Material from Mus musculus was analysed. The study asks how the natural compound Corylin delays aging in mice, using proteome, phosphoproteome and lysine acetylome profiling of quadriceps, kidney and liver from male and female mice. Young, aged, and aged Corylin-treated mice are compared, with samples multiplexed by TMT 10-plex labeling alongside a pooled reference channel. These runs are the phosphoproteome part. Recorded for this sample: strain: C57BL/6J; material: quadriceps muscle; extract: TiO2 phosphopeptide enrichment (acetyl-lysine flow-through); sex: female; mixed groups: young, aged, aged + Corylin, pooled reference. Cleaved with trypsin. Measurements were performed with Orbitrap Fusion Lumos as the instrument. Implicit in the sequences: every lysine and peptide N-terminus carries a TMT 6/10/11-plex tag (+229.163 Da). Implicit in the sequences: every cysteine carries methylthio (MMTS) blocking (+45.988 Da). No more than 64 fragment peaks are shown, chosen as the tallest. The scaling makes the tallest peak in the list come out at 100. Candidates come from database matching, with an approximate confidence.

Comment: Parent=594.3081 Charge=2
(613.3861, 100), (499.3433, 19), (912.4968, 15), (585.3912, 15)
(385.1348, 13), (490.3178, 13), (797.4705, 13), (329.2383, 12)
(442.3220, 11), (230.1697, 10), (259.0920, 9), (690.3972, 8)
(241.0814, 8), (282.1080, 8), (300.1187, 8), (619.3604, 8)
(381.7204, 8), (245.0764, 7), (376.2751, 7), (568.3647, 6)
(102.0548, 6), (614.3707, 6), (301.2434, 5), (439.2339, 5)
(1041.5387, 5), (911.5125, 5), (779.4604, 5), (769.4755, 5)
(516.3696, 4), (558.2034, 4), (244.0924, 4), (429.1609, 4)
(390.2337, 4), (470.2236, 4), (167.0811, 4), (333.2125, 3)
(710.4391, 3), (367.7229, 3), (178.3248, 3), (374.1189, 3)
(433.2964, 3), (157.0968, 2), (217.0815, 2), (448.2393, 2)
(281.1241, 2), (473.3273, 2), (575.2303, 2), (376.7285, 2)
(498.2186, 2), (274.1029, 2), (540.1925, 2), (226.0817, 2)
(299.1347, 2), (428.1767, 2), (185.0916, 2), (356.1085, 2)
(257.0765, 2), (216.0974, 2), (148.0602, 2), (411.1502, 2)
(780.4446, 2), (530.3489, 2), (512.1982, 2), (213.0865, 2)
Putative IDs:
* VLGNPSNEE, probability 0.99
Mass error: -1.4 ppm | Share of listed intensity explained: 58% | Bond coverage: 8 of 8 | Protein: Myosin light chain 1/3, skeletal muscle isoform (Myl1, P05977) | Specificity: one end was not made by the enzyme | Residues whose order the peaks leave open: none
Peak identities:
- 102.0548: immonium E
- 148.0602: y1
- 157.0968: internal PS-CO
- 167.0811: internal PS-H2O
- 185.0916: internal PS
- 216.0974: internal NE-CO
- 226.0817: internal NE-H2O
- 230.1697: intact tag
- 244.0924: internal NE
- 259.0920: y2-H2O
- 281.1241: internal NPS-H2O
- 299.1347: internal NPS
- 301.2434: a1
- 329.2383: b1
- 374.1189: y3-NH3
- 428.1767: internal PSNE
- 442.3220: b2
- 499.3433: b3
- 558.2034: y5-NH3
- 575.2303: y5
- 585.3912: a4
- 613.3861: b4
- 710.4391: b5
- 769.4755: a6
- 779.4604: b6-H2O
- 780.4446: b6-NH3
- 797.4705: b6
- 911.5125: b7